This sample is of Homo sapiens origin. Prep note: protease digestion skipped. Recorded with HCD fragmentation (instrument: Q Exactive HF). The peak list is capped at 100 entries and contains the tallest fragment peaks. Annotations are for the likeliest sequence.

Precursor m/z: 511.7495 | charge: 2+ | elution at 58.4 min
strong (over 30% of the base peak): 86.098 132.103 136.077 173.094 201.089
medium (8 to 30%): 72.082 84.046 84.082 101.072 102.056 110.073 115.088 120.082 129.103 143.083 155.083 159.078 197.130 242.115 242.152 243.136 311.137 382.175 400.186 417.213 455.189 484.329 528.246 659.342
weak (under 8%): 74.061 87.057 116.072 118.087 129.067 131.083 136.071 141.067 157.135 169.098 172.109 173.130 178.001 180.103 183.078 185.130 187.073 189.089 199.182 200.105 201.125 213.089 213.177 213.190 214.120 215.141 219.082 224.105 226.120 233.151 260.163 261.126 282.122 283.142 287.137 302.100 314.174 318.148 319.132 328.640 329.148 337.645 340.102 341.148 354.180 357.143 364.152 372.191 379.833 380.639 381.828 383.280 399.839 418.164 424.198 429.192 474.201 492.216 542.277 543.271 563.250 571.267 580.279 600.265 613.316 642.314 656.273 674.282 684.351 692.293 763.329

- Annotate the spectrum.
  132.103: y1, 260.163: y2, 659.342: y7, 201.089: b2, 364.152: b3, 692.293: b7, 763.329: b8, 242.152: y2-H2O, 243.136: y2-NH3, 314.174: y3-NH3, 642.314: y7-NH3, 183.078: b2-H2O, 674.282: b7-H2O, 173.094: a2, 131.083: internal SA-CO, 141.067: internal SA-H2O, 155.083: internal PG, 159.078: internal SA, 172.109: internal AQ-CO, 200.105: internal AQ, 224.105: internal PGS-H2O, 242.115: internal PGS, 261.126: internal YP, 287.137: internal SAQ, 318.148: internal YPG, 329.148: internal PGSS, 400.186: internal PGSSA, 528.246: internal PGSSAQ, 84.046: imm. E-H2O, 86.098: imm. L/I, 101.072: imm. Q, 102.056: imm. E, 136.077: imm. Y

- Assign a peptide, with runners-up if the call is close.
  AEYPGSSAQL - 99%

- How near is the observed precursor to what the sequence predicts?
  The m/z should be 511.7431 in theory, so the error is +12.5 ppm.

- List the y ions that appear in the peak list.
  y1, y2 and y7.